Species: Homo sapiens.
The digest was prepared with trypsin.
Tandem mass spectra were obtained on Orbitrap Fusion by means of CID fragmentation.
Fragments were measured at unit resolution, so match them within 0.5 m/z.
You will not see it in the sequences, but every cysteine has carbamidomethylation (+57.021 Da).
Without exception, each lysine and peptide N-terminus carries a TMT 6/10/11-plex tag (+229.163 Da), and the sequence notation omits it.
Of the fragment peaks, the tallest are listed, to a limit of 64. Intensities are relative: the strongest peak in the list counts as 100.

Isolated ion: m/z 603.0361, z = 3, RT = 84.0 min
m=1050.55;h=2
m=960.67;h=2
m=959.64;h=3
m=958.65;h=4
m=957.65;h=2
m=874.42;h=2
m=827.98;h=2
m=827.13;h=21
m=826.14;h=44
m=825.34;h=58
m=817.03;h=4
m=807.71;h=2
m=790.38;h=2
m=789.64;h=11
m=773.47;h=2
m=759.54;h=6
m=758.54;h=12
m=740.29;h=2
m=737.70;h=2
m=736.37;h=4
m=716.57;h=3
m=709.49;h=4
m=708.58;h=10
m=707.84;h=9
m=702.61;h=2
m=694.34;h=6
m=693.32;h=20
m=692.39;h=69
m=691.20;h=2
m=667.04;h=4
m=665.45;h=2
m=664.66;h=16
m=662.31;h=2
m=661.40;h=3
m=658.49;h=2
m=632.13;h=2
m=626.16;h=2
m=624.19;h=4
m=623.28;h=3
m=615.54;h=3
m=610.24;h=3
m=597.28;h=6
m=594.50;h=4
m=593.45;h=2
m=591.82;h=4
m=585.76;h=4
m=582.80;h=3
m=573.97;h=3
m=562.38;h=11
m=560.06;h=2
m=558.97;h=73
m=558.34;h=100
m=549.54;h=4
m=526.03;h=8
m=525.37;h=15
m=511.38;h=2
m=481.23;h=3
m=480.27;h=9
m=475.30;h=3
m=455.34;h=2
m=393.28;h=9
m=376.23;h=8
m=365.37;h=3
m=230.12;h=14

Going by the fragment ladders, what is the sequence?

The precursor sits at m/z 603.0361 with charge 3+, so the neutral mass is 1806.086 Da.

y ladder from the C-terminus, baseline water + proton = 19.018:
y1 376.23: +357.21 = K(+229.16)
y2 475.30: +99.07 = V
y3 562.38: +87.08 = S
y4 661.40: +99.02 = V
y5 758.54: +97.14 = P
End of the y ladder to MH+: 1048.55 = a gap, left open

b ladder from the N-terminus, baseline proton = 1.007:
b1 393.28: +392.27 = Y with the terminal +229.16
b2 480.27: +86.99 = S
b4 692.39: +212.12 = a gap (could be D + P, or L/I + V, in either order)

b 692.39 plus y 758.54 differs from the neutral mass plus two protons by 357.17 = K(+229.16)

Reading, N- to C-terminus: YS<gap 212.12>KPVSVK (unresolved stretches are given as masses).

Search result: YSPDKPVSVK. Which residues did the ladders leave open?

PD weighs 212.080, for the gap of 212.12.
Its calculated mass is 1806.086 Da, and the precursor gives 1806.086.

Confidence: confident
Peak annotations: y1 (376.23) | b1 (393.28) | y2 (475.30) | b2 (480.27) | b2 iso1 (481.23) | b5++ (525.37) | y6++ (558.34) | y3 (562.38) | b6++ (573.97) | y4 (661.40) | y8++ (664.66) | b8++ (667.04) | b4 (692.39) | b4 iso1 (693.32) | b9++ (716.57) | y5 (758.54) | y5 iso1 (759.54)